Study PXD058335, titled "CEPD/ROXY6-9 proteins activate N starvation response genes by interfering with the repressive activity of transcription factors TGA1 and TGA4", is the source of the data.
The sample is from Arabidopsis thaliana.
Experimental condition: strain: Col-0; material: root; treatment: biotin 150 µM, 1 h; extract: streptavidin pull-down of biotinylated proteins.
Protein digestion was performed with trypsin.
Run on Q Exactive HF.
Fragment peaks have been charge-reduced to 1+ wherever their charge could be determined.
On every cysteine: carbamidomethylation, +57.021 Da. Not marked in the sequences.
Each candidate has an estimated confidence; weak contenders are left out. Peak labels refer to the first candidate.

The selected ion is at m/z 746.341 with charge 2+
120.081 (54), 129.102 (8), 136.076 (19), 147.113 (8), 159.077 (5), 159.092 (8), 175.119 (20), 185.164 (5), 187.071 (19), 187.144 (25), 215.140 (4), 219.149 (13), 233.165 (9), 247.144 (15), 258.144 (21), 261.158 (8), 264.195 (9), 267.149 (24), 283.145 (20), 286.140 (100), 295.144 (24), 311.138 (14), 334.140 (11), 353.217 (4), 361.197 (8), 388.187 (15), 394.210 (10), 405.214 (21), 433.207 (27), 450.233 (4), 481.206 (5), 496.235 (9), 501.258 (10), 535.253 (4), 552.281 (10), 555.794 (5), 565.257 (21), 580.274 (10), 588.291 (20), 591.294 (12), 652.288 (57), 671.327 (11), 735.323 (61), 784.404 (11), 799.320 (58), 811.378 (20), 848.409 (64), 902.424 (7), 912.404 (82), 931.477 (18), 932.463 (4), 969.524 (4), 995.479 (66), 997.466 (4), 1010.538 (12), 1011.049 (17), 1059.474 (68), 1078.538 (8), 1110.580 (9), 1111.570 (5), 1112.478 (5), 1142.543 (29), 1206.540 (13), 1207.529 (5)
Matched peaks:
* 175.119 = y1 +R
* 361.197 = y2 +W
* 565.257 = y4 +GM[Oxidation]
* 652.288 = y5 +S
* 799.320 = y6 +M[Oxidation]
* 912.404 = y7 +L
* 1059.474 = y8 +F
* 1206.540 = y9 +F
* 187.071 = b2 +AD
* 286.140 = b3 +V
* 433.207 = b4 +F
* 580.274 = b5 +F
* 501.258 = y4-CH4SO
* 588.291 = y5-CH4SO
* 735.323 = y6-CH4SO
* 848.409 = y7-CH4SO
* 995.479 = y8-CH4SO
* 1142.543 = y9-CH4SO
* 159.077 = a2
* 258.144 = a3
* 405.214 = a4
* 552.281 = a5
* 219.149 = internal VF-CO
* 233.165 = internal FL-CO
* 247.144 = internal VF
* 261.158 = internal FL
* 267.149 = internal FF-CO
* 295.144 = internal FF
* 394.210 = internal VFF
* 120.081 = imm F
* 159.092 = imm W
Best hit: ADVFFLM[Oxidation]SGM[Oxidation]WR
Confidence in the match: confident, 99%
Share of listed intensity explained: 75%
Cleavages seen: 9 of 11
Order taken from the database: A1-D2, G9-M10